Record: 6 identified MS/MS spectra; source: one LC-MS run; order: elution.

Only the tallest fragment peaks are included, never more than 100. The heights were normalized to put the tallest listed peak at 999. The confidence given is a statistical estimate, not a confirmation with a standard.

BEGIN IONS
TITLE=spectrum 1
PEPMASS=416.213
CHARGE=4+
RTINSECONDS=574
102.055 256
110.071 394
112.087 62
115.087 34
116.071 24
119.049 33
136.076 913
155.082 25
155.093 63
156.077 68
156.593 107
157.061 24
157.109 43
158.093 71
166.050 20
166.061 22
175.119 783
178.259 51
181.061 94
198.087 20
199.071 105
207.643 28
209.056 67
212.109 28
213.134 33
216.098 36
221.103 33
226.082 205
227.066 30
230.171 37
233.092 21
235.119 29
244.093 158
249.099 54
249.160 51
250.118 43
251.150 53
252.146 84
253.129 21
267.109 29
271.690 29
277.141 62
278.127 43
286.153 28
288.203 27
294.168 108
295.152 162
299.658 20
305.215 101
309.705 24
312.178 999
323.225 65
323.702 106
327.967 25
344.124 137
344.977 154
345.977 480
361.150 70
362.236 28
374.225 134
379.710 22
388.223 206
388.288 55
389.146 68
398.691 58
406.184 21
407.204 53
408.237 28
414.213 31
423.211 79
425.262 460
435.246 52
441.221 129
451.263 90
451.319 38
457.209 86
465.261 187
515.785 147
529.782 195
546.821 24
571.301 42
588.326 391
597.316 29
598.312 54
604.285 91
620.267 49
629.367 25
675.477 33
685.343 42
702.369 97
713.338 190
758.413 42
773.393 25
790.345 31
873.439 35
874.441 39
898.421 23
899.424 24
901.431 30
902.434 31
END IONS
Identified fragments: 175.119 is y1 +R; 312.178 is y2 +H; 156.593 is y2^2; 441.221 is y3 +E; 604.285 is y4 +Y; 790.345 is y6 +GE; 362.236 is b1 +[TMTpro]-G; 323.702 is b3^2 +QR; 388.223 is b4^2 +E; 465.261 is b6^2 +PG; 529.782 is b7^2 +E; 157.109 is y1-H2O; 158.093 is y1-NH3; 294.168 is y2-H2O; 295.152 is y2-NH3; 423.211 is y3-H2O; 212.109 is y3-H2O^2; 629.367 is b3-NH3; 758.413 is b4-NH3; 379.710 is b4-NH3^2; 155.082 is PG internal; 249.099 is EH-H2O internal; 267.109 is EH internal; 286.153 is RE internal; 414.213 is QRE internal; 102.055 is E immonium; 110.071 is H immonium; 112.087 is R-NH3 immonium; 136.076 is Y immonium; 305.215 is tag ion
ID: [TMTpro]-GQREPGEYEHR
Probability correct: 99%
Intensity explained: 51%; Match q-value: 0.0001; Source protein: Cell surface glycoprotein MUC18 (Mcam, Q8R2Y2); Location: 83-93; Species: Mus musculus

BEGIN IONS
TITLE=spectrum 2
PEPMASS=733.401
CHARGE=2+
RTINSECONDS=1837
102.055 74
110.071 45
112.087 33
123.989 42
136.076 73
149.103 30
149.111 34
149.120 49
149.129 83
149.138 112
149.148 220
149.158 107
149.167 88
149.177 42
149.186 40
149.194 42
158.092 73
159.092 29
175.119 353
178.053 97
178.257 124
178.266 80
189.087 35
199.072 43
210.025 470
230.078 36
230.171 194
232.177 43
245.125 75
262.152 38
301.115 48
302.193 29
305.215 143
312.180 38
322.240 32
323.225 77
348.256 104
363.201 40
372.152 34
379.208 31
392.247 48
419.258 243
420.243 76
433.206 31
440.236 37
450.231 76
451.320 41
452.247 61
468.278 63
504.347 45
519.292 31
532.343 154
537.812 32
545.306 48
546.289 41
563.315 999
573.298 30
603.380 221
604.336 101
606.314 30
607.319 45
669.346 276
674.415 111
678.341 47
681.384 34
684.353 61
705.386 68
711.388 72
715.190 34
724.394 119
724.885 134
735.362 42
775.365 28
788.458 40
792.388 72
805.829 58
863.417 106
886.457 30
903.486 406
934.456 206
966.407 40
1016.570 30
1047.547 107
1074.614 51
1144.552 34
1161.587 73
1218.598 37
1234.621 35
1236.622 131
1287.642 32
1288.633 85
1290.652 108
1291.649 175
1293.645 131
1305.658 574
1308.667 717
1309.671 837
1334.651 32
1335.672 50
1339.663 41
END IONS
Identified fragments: 175.119 is y1 +R; 262.152 is y2 +S; 363.201 is y3 +T; 450.231 is y4 +S; 563.315 is y5 +L; 678.341 is y6 +D; 792.388 is y7 +N; 863.417 is y8 +A; 934.456 is y9 +A; 1047.547 is y10 +L; 419.258 is b1 +[TMTpro]-N; 532.343 is b2 +L; 603.380 is b3 +A; 674.415 is b4 +A; 788.458 is b5 +N; 903.486 is b6 +D; 1016.570 is b7 +L; 158.092 is y1-NH3; 245.125 is y2-NH3; 433.206 is y4-NH3; 545.306 is y5-H2O; 546.289 is y5-NH3; 775.365 is y7-NH3; 886.457 is b6-NH3; 504.347 is a2; 724.394 is precursor-H2O^2; 724.885 is precursor-NH3^2; 301.115 is AND internal; 372.152 is AAND internal; 112.087 is R-NH3 immonium; 305.215 is tag ion
ID: [TMTpro]-NLAANDLSTSR
Probability correct: 99%
Intensity explained: 37%; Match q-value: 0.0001; Source protein: 5-cytosine rRNA methyltransferase NSUN4 (Nsun4, Q9CZ57); Location: 196-206; Species: Mus musculus

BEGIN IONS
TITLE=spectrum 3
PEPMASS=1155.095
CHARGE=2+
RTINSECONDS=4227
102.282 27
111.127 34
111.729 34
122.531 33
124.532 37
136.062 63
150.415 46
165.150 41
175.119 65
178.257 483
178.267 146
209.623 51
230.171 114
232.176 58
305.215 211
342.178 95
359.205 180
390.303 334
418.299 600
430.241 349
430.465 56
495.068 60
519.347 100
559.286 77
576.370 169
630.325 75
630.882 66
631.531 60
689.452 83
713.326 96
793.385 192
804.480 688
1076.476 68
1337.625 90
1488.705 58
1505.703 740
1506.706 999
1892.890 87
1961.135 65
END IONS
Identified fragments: 175.119 is y1 +R; 359.205 is y3 +PS; 430.241 is y4 +A; 559.286 is y5 +E; 630.325 is y6 +A; 793.385 is y7 +Y; 1337.625 is y12; 1505.703 is y14 +PA; 418.299 is b1 +[TMTpro]-I; 519.347 is b2 +T; 576.370 is b3 +G; 689.452 is b4 +L; 804.480 is b5 +D; 342.178 is y3-NH3; 390.303 is a1; 305.215 is tag ion; 1506.706 is y14 M+1
ID: [TMTpro]-ITGLDPAGPNFEYAEAPSR
Probability correct: 99%
Intensity explained: 74%; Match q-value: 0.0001; Source protein: Lipoprotein lipase (Lpl, P11152); Location: 179-197; Species: Mus musculus

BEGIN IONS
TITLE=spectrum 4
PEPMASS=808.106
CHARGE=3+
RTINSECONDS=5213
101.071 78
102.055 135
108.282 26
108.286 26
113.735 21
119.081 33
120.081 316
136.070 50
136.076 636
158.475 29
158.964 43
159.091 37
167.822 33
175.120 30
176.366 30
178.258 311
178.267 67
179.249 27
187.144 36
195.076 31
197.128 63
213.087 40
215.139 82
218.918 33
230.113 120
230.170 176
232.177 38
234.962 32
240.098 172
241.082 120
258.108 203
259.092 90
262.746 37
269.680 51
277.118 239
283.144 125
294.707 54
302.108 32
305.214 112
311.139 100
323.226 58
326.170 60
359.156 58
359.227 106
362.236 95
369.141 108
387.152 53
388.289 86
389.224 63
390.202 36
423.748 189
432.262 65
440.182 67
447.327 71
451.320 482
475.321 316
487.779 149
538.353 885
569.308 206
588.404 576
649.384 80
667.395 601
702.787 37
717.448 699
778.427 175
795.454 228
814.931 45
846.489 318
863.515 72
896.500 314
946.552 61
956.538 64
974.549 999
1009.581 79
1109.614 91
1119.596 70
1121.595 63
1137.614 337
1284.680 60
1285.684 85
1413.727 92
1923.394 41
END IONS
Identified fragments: 451.320 is y1 +K[TMTpro]; 538.353 is y2 +S; 269.680 is y2^2; 667.395 is y3 +E; 795.454 is y4 +Q; 896.500 is y5 +T; 1009.581 is y6 +L; 362.236 is b1 +[TMTpro]-G; 475.321 is b2 +I; 588.404 is b3 +L; 717.448 is b4 +E; 846.489 is b5 +E; 974.549 is b6 +Q; 1137.614 is b7 +Y; 1284.680 is b8 +F; 1413.727 is b9 +E; 649.384 is y3-H2O; 778.427 is y4-NH3; 389.224 is y4-H2O^2; 1121.595 is y7-NH3; 956.538 is b6-H2O; 1119.596 is b7-H2O; 447.327 is a2; 946.552 is a6; 1109.614 is a7; 187.144 is LT-CO internal; 197.128 is LT-H2O internal; 215.139 is LT internal; 230.113 is TQ internal; 240.098 is EQ-H2O internal; 241.082 is EE-H2O internal; 258.108 is EQ internal; 259.092 is EE internal; 277.118 is FE internal; 283.144 is YF-CO internal; 311.139 is YF internal; 359.156 is TQE internal; 369.141 is EEQ-H2O internal; 387.152 is EEQ internal; 390.202 is FEL internal; 440.182 is YFE internal; 101.071 is Q immonium; 102.055 is E immonium; 120.081 is F immonium; 136.076 is Y immonium; 305.214 is tag ion; 1285.684 is b8 M+1
ID: [TMTpro]-GILEEQYFELTQESK[TMTpro]
Probability correct: 99%
Intensity explained: 81%; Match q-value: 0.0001; Source protein: Rho-associated protein kinase 1 (Rock1, P70335); Location: 907-921; Species: Mus musculus

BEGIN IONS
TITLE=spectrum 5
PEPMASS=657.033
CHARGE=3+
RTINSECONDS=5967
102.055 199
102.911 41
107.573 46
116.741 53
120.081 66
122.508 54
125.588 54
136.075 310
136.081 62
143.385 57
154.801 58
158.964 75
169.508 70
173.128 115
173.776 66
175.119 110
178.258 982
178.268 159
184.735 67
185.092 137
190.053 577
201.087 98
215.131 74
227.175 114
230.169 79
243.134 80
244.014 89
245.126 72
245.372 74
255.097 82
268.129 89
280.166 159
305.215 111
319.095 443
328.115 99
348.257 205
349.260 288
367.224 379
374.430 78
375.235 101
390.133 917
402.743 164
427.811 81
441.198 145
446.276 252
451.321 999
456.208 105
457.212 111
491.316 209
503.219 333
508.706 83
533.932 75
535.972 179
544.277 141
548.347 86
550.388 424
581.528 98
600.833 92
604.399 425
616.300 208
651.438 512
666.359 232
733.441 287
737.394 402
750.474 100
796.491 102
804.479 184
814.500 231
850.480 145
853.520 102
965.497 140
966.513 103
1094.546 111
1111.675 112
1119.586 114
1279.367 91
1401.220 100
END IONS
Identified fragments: 451.321 is y1 +K[TMTpro]; 550.388 is y2 +V; 651.438 is y3 +T; 814.500 is y4 +Y; 1111.675 is y7 +PSL; 190.053 is b1 +[Acetyl]-M[Oxidation]; 319.095 is b2 +E; 390.133 is b3 +A; 503.219 is b4 +L; 616.300 is b5 +I; 796.491 is y4-H2O; 255.097 is b2-CH4SO; 102.055 is E immonium; 136.075 is Y immonium; 305.215 is tag ion
ID: [Acetyl]-M[Oxidation]EALILEPSLYTVK[TMTpro]
Probability correct: 99%
Intensity explained: 39%; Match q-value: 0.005; Source protein: Coatomer subunit zeta-1 (Copz1, P61924); Location: 1-14; Species: Mus musculus

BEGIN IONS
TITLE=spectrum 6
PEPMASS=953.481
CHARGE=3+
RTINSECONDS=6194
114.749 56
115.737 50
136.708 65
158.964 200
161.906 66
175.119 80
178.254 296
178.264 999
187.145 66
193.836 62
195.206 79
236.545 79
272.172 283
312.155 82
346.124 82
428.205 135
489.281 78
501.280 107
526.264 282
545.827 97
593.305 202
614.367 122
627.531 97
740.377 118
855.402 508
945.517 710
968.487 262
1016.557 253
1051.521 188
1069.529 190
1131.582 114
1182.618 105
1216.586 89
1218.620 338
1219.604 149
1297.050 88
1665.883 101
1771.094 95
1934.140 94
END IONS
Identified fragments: 175.119 is y1 +R; 272.172 is y2 +P; 501.280 is y4 +TQ; 614.367 is y5 +I; 945.517 is y8 +PSF; 1016.557 is y9 +A; 1131.582 is y10 +D; 1218.620 is y11 +S; 593.305 is b2 +[TMTpro]-C[Carbamidomethyl]Q; 740.377 is b3 +F; 855.402 is b4 +D; 968.487 is b5 +L; 1069.529 is b6 +T; 1182.618 is b7 +L; 1051.521 is b6-H2O; 346.124 is SEE internal
ID: [TMTpro]-C[Carbamidomethyl]QFDLTLSEELSDAPSFITQPR
Probability correct: 99%
Intensity explained: 52%; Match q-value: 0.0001; Source protein: Titin (Ttn, A2ASS6); Location: 34909-34930; Species: Mus musculus

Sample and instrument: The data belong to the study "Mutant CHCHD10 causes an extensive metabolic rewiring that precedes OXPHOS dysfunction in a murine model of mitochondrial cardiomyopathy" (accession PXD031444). The biological material was derived from Mus musculus. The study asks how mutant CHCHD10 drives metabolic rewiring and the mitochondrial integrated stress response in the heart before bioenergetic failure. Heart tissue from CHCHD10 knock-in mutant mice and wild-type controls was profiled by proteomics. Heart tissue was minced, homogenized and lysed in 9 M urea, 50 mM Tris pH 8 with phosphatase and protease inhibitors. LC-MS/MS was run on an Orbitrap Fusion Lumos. The sample: material: heart. Proteins were proteolysed with trypsin. Acquired on Orbitrap Fusion Lumos with HCD.